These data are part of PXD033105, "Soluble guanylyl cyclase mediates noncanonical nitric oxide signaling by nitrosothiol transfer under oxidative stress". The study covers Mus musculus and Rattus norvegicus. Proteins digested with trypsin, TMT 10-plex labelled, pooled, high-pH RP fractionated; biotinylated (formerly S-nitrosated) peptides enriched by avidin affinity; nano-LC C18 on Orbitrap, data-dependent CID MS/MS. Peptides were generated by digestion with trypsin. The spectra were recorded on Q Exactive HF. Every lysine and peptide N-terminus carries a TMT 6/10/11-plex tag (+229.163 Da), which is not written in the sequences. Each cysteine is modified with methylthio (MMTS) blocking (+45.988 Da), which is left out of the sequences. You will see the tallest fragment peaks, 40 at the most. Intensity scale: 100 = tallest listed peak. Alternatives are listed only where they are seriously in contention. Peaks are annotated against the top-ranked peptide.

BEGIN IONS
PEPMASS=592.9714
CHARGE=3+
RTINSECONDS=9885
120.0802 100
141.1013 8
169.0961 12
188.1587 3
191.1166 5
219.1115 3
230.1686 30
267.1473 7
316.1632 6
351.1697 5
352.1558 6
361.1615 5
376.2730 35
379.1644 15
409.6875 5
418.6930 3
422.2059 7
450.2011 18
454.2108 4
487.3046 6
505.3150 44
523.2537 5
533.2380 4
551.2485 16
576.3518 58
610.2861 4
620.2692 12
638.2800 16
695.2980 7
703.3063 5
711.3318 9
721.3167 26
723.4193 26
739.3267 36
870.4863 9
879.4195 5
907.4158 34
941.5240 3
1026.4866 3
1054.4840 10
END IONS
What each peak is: 376.2730 is y(1), 505.3150 is y(2), 576.3518 is y(3), 723.4193 is y(4), 870.4863 is y(5), 941.5240 is y(6), 379.1644 is b(1), 450.2011 is b(2), 551.2485 is b(3), 638.2800 is b(4), 739.3267 is b(5), 907.4158 is b(7), 1054.4840 is b(8), 487.3046 is y(2)-H2O, 533.2380 is b(3)-H2O, 620.2692 is b(4)-H2O, 721.3167 is b(5)-H2O, 351.1697 is a(1), 422.2059 is a(2), 523.2537 is a(3), 610.2861 is a(4), 711.3318 is a(5), 879.4195 is a(7), 1026.4866 is a(8), 141.1013 is PA-CO internal, 169.0961 is PA internal, 191.1166 is AF-CO internal, 219.1115 is AF internal, 316.1632 is PAF internal, 120.0802 is immonium F, 230.1686 is tag ion
Candidate sequences:
1. CATSTPAFFAEK (very strong, 99%)
Molecular formula: C74[13C]8H127N15[15N]2O22S2
Explained intensity: 93%
Bond coverage: 11 of 11
Neutral mass: 1775.892 Da
Residues the ladder does not order: none